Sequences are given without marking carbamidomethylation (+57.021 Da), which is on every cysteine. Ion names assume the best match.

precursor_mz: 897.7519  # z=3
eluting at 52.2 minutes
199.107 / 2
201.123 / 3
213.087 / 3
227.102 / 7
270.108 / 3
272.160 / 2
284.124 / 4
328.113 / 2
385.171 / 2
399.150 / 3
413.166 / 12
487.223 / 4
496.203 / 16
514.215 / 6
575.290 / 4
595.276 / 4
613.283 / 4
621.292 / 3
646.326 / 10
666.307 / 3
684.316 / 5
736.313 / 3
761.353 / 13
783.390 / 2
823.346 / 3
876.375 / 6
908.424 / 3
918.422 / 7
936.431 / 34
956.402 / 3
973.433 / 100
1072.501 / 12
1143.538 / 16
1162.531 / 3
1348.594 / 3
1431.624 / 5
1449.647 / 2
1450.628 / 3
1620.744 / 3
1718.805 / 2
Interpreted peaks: int(PE-28) (199.11); int(SI) (201.12); int(PD) (213.09); int(PE) (227.10); int(TVA) (272.16); int(PEG) (284.12); int(PDD) (328.11); int(PDDA) (399.15); int(PEGE) (413.17); y(9)^2 (487.22); int(PEGET) (514.22); y(5) (575.29); int(PEGETV) (613.28); b(5) (621.29); y(6) (646.33); b(6) (736.31); y(7) (761.35); b(7) (823.35); y(8) (876.38); b(17)^2 (908.42); b(8)-18 (918.42); b(8) (936.43); y(9)-17 (956.40); y(9) (973.43); y(10) (1072.50); y(11) (1143.54); b(10) (1162.53); b(12) (1348.59); b(13)-18 (1431.62); b(13) (1449.65); b(16) (1718.81)
Possible peptides:
1. KYDDVDSIPEGETVAVPDDASNQAR (99%)
Modified residues: none; Monoisotopic mass: 2690.2307 Da

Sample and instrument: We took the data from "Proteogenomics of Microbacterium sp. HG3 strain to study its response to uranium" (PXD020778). The sample analysed here came from Microbacterium sp. Proteins were separated by SDS-PAGE, gel bands were excised and digested with trypsin, and peptides were analysed by nanoLC-MS/MS with a 180-min gradient on a Q Exactive HF. Experimental condition: strain: HG3. Proteins were cut into peptides with trypsin. Acquired on Q Exactive HF.